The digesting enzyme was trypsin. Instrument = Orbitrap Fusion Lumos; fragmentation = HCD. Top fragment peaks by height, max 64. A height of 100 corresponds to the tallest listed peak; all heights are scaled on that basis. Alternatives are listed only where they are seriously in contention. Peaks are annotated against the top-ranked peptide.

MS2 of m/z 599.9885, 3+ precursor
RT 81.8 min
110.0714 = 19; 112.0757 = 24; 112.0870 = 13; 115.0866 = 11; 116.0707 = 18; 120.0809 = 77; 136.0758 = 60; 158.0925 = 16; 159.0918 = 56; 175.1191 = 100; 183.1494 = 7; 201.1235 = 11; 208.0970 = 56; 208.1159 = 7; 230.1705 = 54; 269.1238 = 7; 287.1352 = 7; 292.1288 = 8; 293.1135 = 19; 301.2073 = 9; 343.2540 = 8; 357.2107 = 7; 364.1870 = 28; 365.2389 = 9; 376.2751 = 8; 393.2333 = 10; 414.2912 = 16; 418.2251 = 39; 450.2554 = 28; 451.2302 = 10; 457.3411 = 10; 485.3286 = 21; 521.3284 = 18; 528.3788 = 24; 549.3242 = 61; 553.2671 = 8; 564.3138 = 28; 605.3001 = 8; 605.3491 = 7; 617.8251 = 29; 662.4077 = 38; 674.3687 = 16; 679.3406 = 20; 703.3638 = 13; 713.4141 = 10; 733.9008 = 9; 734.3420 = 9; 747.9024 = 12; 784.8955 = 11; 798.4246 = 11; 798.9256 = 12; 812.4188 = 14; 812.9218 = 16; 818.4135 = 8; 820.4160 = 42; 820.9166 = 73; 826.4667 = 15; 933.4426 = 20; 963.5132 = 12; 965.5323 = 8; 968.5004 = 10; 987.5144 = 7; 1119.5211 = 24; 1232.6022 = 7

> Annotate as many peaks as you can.
imm R-NH3 at 112.0870; imm F at 120.0809; imm Y at 136.0758; y1-NH3 at 158.0925; imm W at 159.0918; y1 at 175.1191; intact tag at 230.1705; y2-NH3 at 287.1352; a1 at 365.2389; b1 at 393.2333; y6^2 at 418.2251; b2 at 450.2554; y3 at 451.2302; a3 at 521.3284; b3 at 549.3242; y4 at 564.3138; b8^2 at 617.8251; b4 at 662.4077; b9^2 at 674.3687; y5 at 679.3406; y11^2 at 703.3638; b10^2 at 747.9024; b11^2 at 812.4188; b11^2 iso1 at 812.9218; y6-NH3 at 818.4135; y7-NH3 at 933.4426; b6 at 963.5132; y8-NH3 at 1119.5211; y9-NH3 at 1232.6022

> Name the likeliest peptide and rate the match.
#1 [+229.1629]-YGVIWDRDLFER | 99%

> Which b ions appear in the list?
b1, b2, b3, b4, b6, b8, b9, b10 and b11.

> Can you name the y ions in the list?
y1, y3, y4, y5, y6 and y11.